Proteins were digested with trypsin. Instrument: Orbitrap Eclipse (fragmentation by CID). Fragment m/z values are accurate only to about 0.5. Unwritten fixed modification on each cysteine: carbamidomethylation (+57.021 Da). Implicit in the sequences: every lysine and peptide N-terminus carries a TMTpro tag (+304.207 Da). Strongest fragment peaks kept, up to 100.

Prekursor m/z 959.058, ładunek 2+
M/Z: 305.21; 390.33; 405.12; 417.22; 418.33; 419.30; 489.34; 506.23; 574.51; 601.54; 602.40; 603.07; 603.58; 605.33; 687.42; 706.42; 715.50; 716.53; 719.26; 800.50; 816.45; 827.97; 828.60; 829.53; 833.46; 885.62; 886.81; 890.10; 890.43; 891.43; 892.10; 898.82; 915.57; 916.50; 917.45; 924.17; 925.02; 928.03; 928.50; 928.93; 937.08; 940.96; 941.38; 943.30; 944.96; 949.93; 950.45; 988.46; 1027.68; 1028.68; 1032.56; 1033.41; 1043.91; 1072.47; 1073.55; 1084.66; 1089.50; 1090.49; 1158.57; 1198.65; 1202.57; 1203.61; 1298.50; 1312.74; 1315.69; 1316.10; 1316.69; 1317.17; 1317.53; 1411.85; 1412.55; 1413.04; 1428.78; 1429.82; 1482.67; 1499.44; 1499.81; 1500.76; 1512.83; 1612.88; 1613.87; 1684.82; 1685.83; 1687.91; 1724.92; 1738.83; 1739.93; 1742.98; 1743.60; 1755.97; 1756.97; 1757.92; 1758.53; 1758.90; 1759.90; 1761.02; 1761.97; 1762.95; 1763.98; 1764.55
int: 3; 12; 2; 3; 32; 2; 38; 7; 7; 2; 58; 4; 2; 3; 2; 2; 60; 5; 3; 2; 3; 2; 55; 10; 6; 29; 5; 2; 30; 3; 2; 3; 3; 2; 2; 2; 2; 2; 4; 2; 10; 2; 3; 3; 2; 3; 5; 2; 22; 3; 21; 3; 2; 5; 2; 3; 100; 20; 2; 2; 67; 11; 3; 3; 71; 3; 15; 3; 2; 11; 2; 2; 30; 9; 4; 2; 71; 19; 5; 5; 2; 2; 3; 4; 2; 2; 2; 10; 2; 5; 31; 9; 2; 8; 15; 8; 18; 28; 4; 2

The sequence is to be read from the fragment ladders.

The precursor m/z of 959.058 at charge 2+ translates to a neutral mass of 1916.101 Da.

y ions in order from the C-terminus, measured from water plus a proton (19.018):
y? 506.23: +487.21 = unidentified residues
y? 605.33: +99.10 = V
y? 719.26: +113.93 = N
y? 833.46: +114.20 = N
y? 890.43: +56.97 = G
y? 1032.56: +142.13 = perhaps A + A
y? 1089.50: +56.94 = G
y? 1202.57: +113.07 = L/I
y? 1315.69: +113.12 = L/I
y? 1428.78: +113.09 = L/I
y? 1499.81: +71.03 = A
Subtracting the last y ion from MH+: 417.30 = L/I with the terminal +304.21

b series (read from the N-terminus; start 1.007, a proton):
b1 418.33: +417.32 = L/I with the terminal +304.21
b2 489.34: +71.01 = A
b3 602.40: +113.06 = L/I
b4 715.50: +113.10 = L/I
b5 828.60: +113.10 = L/I
b6 885.62: +57.02 = G
b8 1027.68: +142.06 = perhaps A + A
b9 1084.66: +56.98 = G
b11 1312.74: +228.08 = a gap that fits D + L/I, or E + V, or M + P, or N + N (order open)
b12 1411.85: +99.11 = V
b13 1512.83: +100.98 = T
b15 1742.98: +230.15 = a gap that fits D + D, or E + T, or M + V (order open)
Step from the final b ion to the whole peptide (MH+ - H2O): 156.12 = R

These singly charged ions give only part of the sequence: LALLLG[142.06]GNNVT[230.15]R. Leu and Ile weigh the same, so both are written L.

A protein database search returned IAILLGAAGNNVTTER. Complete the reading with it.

- AA: calculated 142.074, observed 142.06
- TE: calculated 230.090, observed 230.15
Peptide mass: 1916.102 Da (calculated).

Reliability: almost certain
Labelled peaks:
- y11, 1089.50
- y13, 1315.69
- y15, 1499.81
- y12, 1202.57
- b4, 715.50
- b3, 602.40
- b5, 828.60
- b2, 489.34
- b1, 418.33
- y8, 890.43
- y14, 1428.78
- b6, 885.62
- b8, 1027.68
- y10, 1032.56
- y11 13C, 1090.49
- y15 13C, 1500.76
- a1, 390.33
- b12, 1411.85
- y12 13C, 1203.61
- b15, 1742.98
- b5 13C, 829.53
- y14 13C, 1429.82
- a3, 574.51
- y4, 506.23
- y7, 833.46
- b13, 1512.83
- b4 13C, 716.53
- y11-NH3, 1072.47
- b6 13C, 886.81
- b11, 1312.74
- y10 13C, 1033.41
- b9, 1084.66
- y6, 719.26
- b8 13C, 1028.68
- y8 13C, 891.43
- y7-NH3, 816.45
- y5, 605.33
- b1 13C, 419.30
- y11-NH3 13C, 1073.55